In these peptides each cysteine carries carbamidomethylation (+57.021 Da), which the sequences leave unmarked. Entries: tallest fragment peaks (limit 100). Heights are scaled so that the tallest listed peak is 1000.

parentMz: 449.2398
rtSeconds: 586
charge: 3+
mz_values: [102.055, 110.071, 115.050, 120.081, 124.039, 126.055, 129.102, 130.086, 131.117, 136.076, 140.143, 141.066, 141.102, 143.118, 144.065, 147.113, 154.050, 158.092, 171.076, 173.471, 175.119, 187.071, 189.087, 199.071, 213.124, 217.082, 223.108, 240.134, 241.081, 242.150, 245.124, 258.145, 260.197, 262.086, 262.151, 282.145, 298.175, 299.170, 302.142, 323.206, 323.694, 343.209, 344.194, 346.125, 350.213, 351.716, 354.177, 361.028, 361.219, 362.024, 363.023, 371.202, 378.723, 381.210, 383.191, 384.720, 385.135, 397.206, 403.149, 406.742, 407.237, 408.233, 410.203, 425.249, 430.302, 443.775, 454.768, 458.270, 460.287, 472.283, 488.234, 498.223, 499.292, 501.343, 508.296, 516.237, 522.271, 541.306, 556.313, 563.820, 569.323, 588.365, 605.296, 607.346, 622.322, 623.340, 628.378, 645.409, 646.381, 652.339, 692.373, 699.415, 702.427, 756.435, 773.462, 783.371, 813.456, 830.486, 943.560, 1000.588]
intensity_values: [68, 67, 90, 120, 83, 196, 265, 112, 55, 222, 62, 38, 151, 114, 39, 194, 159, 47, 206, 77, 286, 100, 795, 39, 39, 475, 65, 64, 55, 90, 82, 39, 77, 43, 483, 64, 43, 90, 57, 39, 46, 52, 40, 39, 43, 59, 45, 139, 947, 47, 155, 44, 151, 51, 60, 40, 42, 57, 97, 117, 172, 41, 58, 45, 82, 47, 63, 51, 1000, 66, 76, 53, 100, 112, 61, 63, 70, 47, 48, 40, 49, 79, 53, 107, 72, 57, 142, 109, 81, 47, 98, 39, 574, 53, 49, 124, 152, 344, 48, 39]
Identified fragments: 102.055 [imm. E]; 158.092 [y1-17]; 175.119 [y1]; 187.071 [EG internal]; 189.087 [a2]; 199.071 [b2-18]; 217.082 [b2]; 242.150 [LQ internal]; 245.124 [y2-17]; 262.151 [y2]; 299.170 [GLQ internal]; 343.209 [y3-18]; 344.194 [y3-17]; 346.125 [b3]; 351.716 [y5^2]; 361.219 [y3]; 371.202 [QK(gg) internal]; 385.135 [b4-18]; 403.149 [b4]; 406.742 [y6-18^2]; 407.237 [y6-17^2]; 460.287 [y4]; 472.283 [y7^2]; 498.223 [b5-18]; 541.306 [GLQK(gg) internal]; 556.313 [y9-18^2]; 702.427 [y5]; 813.456 [y6-17]; 830.486 [y6]; 943.560 [y7]; 1000.588 [y8]
First choice: SEEGLQK(gg)VVSR, probability 0.99
Modified residues: a diglycine remnant of ubiquitin on K7; Calculated monoisotopic mass: 1344.6997 Da; Matched intensity: 53%; Bond coverage: 9 of 10; Protein's organism: Mus musculus; Measured neutral mass: 1344.698 Da

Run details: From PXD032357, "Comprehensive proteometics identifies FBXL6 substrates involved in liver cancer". The sample was taken from Mus musculus. The protease used was trypsin. The measurements used Orbitrap Fusion as the mass spectrometer and HCD for fragmentation.